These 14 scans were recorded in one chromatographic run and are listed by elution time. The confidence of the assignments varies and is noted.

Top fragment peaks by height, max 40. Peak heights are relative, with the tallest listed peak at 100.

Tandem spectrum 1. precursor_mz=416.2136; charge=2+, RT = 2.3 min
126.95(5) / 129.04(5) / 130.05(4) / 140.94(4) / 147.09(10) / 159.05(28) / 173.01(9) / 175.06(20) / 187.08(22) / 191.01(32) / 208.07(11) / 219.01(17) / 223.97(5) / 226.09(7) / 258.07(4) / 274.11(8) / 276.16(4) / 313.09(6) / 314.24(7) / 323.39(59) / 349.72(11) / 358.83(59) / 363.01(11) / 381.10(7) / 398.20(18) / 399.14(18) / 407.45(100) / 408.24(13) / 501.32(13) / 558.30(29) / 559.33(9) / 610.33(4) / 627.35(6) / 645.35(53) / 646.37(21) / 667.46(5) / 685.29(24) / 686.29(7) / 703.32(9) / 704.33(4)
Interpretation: DASGPKEK, probability 95%
Intensity explained: 70% | Order taken from the database: P5-K6
Peak annotations: [(129.04, "y1-H2O"), (147.09, "y1"), (159.05, "a2"), (187.08, "b2"), (258.07, "y2-H2O"), (274.11, "b3"), (276.16, "y2"), (313.09, "b4-H2O"), (323.39, "y6^2+"), (349.72, "y7-H2O^2+"), (358.83, "y7^2+"), (407.45, "precursor-H2O^2+"), (501.32, "y4"), (558.30, "y5"), (559.33, "y5 13C"), (627.35, "y6-H2O"), (645.35, "y6"), (646.37, "y6 13C"), (685.29, "b7"), (686.29, "b7 13C")]

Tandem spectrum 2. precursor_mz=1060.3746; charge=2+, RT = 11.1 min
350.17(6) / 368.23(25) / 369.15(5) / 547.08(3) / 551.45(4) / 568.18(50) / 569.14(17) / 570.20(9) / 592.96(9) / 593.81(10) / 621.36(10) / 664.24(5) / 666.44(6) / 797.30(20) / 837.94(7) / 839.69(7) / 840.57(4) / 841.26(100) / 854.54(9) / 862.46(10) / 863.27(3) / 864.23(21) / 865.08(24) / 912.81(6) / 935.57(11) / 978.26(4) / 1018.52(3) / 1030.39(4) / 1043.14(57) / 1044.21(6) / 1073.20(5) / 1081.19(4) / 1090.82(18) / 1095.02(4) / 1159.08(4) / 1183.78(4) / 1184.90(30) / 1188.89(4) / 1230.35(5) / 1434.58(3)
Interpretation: no reliable match

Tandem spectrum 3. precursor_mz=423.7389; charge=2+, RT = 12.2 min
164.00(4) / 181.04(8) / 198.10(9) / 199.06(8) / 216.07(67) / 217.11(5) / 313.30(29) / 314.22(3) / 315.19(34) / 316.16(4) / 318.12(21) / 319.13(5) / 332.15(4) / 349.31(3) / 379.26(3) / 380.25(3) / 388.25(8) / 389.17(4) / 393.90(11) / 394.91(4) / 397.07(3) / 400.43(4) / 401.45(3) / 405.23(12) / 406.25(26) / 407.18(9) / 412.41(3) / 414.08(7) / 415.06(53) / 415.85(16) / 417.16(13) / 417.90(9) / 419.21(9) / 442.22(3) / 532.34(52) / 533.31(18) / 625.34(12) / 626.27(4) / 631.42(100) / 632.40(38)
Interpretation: SQVISNAK, probability 90%
Intensity explained: 61% | Order taken from the database: N6-K8
Peak annotations: [(198.10, "b2-H2O"), (216.07, "b2"), (315.19, "b3"), (332.15, "y3"), (380.25, "y7^2+"), (415.06, "precursor-H2O^2+"), (419.21, "y4"), (532.34, "y5"), (533.31, "y5 13C"), (631.42, "y6"), (632.40, "y6 13C")]

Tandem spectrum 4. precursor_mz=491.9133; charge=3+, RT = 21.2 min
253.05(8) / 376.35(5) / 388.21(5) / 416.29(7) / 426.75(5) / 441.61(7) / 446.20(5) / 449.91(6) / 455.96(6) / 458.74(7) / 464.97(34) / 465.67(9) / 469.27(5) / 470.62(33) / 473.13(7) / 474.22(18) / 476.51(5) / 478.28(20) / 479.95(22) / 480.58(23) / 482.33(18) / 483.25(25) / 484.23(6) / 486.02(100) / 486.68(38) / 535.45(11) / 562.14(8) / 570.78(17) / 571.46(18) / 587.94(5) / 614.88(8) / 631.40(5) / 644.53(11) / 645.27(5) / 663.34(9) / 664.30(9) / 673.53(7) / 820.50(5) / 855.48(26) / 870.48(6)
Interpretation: WM[+15.9949]SC[+71.0371]KSEFLKK, probability 90%
Peak annotations: [(376.35, "y6^2+"), (388.21, "y3"), (470.62, "b7^2+"), (486.02, "precursor-H2O^3+"), (535.45, "y4"), (570.78, "y9^2+"), (644.53, "y10^2+"), (664.30, "y5 or b10^2+")]

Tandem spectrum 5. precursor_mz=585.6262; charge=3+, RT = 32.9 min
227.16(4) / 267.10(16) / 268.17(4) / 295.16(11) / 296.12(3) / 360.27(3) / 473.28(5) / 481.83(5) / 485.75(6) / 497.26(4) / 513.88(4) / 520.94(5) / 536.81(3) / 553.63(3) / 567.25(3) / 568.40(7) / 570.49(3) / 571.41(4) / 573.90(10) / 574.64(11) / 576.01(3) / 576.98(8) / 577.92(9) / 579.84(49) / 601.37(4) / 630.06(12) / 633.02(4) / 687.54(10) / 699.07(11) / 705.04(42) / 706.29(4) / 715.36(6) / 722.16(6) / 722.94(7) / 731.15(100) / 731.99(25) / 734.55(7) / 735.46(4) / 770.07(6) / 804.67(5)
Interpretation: FFSDC[+71.0371]KIQNGAQGIR, probability 90%
Peak annotations: [(267.10, "a2"), (295.16, "b2"), (473.28, "y4"), (497.26, "b4"), (520.94, "b8^2+"), (577.92, "b9^2+"), (579.84, "precursor-H2O^3+"), (601.37, "y6"), (630.06, "y11^2+"), (687.54, "y12^2+"), (715.36, "y7"), (731.15, "y13^2+"), (734.55, "b13^2+"), (804.67, "y14^2+")]

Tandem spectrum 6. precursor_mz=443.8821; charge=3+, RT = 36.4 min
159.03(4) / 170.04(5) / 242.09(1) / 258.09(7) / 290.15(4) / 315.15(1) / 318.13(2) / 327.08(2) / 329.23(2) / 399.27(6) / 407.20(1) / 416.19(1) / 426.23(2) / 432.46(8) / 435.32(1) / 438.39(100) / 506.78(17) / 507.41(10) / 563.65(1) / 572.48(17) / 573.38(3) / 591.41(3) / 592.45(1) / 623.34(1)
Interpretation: WMSC[+71.0371]KSEFLK, probability 90%
Peak annotations: [(506.78, "y8^2+"), (572.48, "y9^2+")]

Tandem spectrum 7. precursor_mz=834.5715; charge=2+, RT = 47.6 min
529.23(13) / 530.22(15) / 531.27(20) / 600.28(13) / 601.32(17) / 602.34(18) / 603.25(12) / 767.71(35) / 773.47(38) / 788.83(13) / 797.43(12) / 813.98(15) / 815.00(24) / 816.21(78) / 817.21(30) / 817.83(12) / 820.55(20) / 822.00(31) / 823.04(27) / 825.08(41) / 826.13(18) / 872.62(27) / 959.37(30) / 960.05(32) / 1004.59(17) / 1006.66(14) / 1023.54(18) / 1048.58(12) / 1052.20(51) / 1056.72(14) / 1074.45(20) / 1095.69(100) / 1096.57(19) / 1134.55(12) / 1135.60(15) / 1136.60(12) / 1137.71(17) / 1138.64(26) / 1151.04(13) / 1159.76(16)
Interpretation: no peptide assigned

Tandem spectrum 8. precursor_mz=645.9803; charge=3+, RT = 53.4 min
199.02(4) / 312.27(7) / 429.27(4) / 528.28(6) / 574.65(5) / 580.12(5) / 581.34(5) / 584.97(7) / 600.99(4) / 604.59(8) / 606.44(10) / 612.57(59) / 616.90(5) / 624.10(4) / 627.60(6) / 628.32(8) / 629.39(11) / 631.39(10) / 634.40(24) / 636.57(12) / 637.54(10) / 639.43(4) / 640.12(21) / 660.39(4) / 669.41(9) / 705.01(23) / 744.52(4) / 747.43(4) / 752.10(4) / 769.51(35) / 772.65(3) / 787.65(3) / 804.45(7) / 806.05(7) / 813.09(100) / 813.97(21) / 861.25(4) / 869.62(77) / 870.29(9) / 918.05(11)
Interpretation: TPLSEAEFEEIMNRNR, probability 90%
Intensity explained: 66% | Order taken from the database: E7-R16
Peak annotations: [(199.02, "b2"), (312.27, "b3"), (429.27, "b8-H2O^2+"), (528.28, "b5"), (581.34, "b6-H2O"), (606.44, "y15-H2O^3+"), (612.57, "y15^3+"), (640.12, "precursor-H2O^3+"), (669.41, "y10^2+"), (705.01, "y11^2+"), (769.51, "y12^2+"), (813.09, "y13^2+"), (869.62, "y14^2+"), (918.05, "y15^2+")]

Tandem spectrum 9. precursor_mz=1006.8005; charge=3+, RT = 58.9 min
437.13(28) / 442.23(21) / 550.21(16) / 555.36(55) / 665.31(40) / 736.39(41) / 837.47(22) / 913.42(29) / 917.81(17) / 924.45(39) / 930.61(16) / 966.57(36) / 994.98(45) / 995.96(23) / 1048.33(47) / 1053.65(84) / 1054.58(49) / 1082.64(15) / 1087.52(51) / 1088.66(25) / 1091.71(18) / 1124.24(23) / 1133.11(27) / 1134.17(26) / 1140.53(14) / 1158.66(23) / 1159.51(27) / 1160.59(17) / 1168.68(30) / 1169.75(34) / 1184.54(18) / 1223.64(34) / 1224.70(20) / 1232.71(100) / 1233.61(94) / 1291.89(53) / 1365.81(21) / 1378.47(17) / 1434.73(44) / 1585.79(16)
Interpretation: VINDLPSC[+71.0371]PC[+71.0371]SYPTEVAYSTADIFDR, probability 90%
Peak annotations: [(437.13, "y3"), (442.23, "b4"), (550.21, "y4"), (555.36, "b5"), (665.31, "y5"), (736.39, "y6"), (837.47, "y7"), (913.42, "b8"), (917.81, "y16^2+"), (924.45, "y8"), (966.57, "b17^2+"), (1048.33, "b18^2+"), (1053.65, "y18^2+"), (1082.64, "b19-H2O^2+"), (1087.52, "y9"), (1088.66, "y9 13C"), (1091.71, "b19^2+"), (1133.11, "b20-H2O^2+"), (1140.53, "y19^2+ or y10-H2O"), (1158.66, "y10"), (1168.68, "b21-H2O^2+"), (1184.54, "b10"), (1232.71, "y21^2+"), (1291.89, "b23^2+"), (1434.73, "b12")]

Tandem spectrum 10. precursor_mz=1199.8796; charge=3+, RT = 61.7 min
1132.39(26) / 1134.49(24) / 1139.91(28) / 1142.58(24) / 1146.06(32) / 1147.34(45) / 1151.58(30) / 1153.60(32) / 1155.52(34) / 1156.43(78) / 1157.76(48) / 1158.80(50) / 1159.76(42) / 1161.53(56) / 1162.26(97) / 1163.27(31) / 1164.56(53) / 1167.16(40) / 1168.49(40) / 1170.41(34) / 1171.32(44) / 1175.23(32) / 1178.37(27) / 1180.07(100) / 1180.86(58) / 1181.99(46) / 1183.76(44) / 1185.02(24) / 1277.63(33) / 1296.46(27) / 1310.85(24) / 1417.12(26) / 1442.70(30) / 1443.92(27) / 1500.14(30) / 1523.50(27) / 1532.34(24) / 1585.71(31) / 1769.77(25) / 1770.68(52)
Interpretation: no peptide assigned

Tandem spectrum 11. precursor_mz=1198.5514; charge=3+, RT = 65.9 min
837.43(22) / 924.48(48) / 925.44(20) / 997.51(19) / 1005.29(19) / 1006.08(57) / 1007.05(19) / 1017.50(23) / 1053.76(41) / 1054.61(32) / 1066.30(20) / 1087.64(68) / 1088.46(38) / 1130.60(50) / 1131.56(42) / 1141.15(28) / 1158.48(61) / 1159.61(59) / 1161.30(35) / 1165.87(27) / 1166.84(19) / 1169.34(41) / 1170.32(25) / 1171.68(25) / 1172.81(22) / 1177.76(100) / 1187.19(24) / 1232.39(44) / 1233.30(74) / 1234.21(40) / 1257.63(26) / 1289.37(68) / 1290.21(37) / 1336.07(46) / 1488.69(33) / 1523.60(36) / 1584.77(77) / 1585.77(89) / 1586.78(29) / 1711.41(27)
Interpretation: YM[+15.9949]HKVINDLPSC[+71.0371]PC[+71.0371]SYPTEVAYSTADIFDR, probability 90%
Peak annotations: [(837.43, "y7"), (924.48, "y8"), (925.44, "y8 13C"), (1005.29, "y17^2+ or b16^2+"), (1017.50, "b8"), (1087.64, "y9"), (1088.46, "y9 13C"), (1130.60, "b9"), (1131.56, "b9 13C"), (1158.48, "y10"), (1169.34, "b19^2+"), (1232.39, "y21^2+"), (1257.63, "y11"), (1289.37, "y22^2+"), (1336.07, "b22^2+"), (1488.69, "b12"), (1584.77, "y14"), (1585.77, "b13"), (1586.78, "b13 13C")]

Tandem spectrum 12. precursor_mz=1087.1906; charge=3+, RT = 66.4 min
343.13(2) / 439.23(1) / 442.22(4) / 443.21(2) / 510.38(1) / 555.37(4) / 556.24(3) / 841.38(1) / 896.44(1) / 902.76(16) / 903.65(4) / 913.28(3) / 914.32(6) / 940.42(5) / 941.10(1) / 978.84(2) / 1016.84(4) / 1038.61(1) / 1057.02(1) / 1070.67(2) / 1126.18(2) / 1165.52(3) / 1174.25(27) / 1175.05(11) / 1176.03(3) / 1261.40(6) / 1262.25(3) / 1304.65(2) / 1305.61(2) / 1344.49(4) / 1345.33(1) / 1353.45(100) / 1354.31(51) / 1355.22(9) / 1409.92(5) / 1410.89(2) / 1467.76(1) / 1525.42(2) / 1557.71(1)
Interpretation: VINDLPSC[+71.0371]PC[+71.0371]SYPTEVAYSTADIFDRIK, probability 90%
Peak annotations: [(442.22, "b4"), (555.37, "b5"), (902.76, "y23^3+"), (940.42, "y24^3+"), (1165.52, "y10"), (1174.25, "y20^2+"), (1261.40, "y21^2+"), (1353.45, "y23^2+"), (1409.92, "y24^2+")]

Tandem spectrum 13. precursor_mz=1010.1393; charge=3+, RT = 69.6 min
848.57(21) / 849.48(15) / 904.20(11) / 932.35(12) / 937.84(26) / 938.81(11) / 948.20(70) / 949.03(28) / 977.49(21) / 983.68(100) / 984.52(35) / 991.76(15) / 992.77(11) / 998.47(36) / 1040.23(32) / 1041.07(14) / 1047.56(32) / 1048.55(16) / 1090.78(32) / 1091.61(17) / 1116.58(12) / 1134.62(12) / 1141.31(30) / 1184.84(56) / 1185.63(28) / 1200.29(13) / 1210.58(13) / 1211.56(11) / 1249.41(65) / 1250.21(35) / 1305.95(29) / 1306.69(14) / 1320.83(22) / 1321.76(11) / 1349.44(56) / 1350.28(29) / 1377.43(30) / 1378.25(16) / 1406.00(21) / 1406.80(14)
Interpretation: SMLSLESTTLAAQHC[+71.0371]C[+71.0371]YGDNMQLITR, probability 90%
Peak annotations: [(848.57, "y13^2+"), (932.35, "b9-H2O"), (948.20, "y15^2+"), (983.68, "y16^2+"), (991.76, "b17^2+"), (1040.23, "y17^2+"), (1047.56, "y9"), (1048.55, "y9 13C"), (1090.78, "y18^2+"), (1116.58, "b11-H2O"), (1134.62, "b11 or b20^2+"), (1141.31, "y19^2+"), (1184.84, "y20^2+"), (1200.29, "b21^2+"), (1210.58, "y10"), (1211.56, "y10 13C"), (1249.41, "y21^2+"), (1305.95, "y22^2+"), (1320.83, "b23^2+"), (1349.44, "y23^2+"), (1377.43, "b24^2+"), (1406.00, "y24^2+")]

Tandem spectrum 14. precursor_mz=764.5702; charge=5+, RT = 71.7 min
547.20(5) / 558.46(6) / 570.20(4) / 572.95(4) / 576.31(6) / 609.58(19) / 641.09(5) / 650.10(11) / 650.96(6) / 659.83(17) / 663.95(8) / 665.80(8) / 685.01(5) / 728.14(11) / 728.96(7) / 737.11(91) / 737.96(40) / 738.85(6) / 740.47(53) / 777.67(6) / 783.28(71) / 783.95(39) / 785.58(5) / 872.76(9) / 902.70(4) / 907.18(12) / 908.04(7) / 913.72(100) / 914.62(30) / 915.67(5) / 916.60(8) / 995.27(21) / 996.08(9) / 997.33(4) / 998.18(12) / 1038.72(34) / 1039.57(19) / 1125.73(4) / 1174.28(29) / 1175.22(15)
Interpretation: YMHKVINDLPSC[+71.0371]PC[+71.0371]SYPTEVAYSTADIFDRIK, probability 90%
Peak annotations: [(609.58, "y16^3+"), (650.10, "b11^2+"), (737.11, "b12^2+"), (783.28, "y20^3+"), (785.58, "b13^2+"), (872.76, "b14^2+"), (913.72, "y16^2+"), (995.27, "y17^2+"), (1038.72, "y18^2+"), (1125.73, "y19^2+"), (1174.28, "y20^2+")]

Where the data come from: Derived from Mus musculus. Purity check of recombinant His-tagged mouse ISM1 (isthmin 1) protein by LC-MS, counting spectra and unique peptides. A single run of the purified protein. The sample: material: purified recombinant protein (ISM1-His); genotype: recombinant His-tagged Ism1; method: LC-MS, 6220 time-of-flight. Protease: trypsin. Note that fragmentation was by CID. Low-resolution MS/MS; allow 0.5 m/z on fragment masses.